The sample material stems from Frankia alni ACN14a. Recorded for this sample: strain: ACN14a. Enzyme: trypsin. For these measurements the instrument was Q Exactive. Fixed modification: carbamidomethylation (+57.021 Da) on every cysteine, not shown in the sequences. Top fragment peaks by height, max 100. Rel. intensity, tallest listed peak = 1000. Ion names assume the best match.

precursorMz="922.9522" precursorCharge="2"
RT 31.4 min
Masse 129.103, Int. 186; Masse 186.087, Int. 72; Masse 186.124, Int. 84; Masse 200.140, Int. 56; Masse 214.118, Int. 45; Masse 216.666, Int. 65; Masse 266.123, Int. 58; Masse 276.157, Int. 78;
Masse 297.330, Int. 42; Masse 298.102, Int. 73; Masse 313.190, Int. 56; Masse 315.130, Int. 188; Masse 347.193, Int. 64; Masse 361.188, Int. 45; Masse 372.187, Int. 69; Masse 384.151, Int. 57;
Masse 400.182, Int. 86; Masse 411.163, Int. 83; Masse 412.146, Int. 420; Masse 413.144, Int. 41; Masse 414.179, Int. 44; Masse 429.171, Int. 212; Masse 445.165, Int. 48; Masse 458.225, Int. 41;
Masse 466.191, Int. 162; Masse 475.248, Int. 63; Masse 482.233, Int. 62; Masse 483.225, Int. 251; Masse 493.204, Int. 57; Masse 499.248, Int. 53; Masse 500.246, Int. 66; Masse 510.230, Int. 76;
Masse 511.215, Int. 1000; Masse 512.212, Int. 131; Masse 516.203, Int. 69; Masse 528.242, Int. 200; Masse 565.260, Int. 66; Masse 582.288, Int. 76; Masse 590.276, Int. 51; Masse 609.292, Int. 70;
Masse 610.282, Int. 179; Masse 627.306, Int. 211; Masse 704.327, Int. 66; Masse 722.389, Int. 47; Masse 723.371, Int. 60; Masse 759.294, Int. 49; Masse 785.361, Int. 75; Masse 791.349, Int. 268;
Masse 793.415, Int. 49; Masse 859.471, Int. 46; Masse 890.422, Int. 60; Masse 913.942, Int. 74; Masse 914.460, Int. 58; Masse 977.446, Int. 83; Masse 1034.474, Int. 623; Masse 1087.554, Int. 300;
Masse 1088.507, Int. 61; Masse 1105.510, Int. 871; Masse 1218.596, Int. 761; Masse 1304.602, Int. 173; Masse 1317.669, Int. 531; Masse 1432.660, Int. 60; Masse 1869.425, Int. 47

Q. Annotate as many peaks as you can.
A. y_2+ at 276.157, y_3+ at 347.193, y_4+ at 475.248, y_5+ at 590.276, y_6+ at 704.327, y_7+ at 791.349, y_8+ at 890.422, y_9+ at 977.446, y_10+ at 1034.474, y_11+ at 1105.510, y_12+ at 1218.596, y_13+ at 1317.669, b_2+ at 186.087, b_3+ at 315.130, b_4+ at 429.171, b_5+ at 528.242, b_6+ at 627.306, y_4-NH3+ at 458.225, b_3-NH3+ at 298.102, b_4-H2O+ at 411.163, b_4-NH3+ at 412.146, b_5-H2O+ at 510.230, b_5-NH3+ at 511.215, b_6-H2O+ at 609.292, b_6-NH3+ at 610.282, b_7-H2O+ at 722.389, b_7-NH3+ at 723.371, b_8-H2O+ at 793.415, a_5+ at 500.246, prec-H2O++ at 913.942, NV-CO internal at 186.124, AK internal at 200.140, NV internal at 214.118, GENV internal at 400.182, SNDQ internal at 445.165

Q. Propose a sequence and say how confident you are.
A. QGENVVIAGSVSNDQAKE (almost certain, 99%)

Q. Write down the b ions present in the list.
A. b2, b3, b4, b5 and b6.

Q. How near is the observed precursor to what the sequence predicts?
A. Calc. m/z 922.9529, error -0.7 ppm.

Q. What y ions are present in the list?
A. y2, y3, y4, y5, y6, y7, y8, y9, y10, y11, y12 and y13.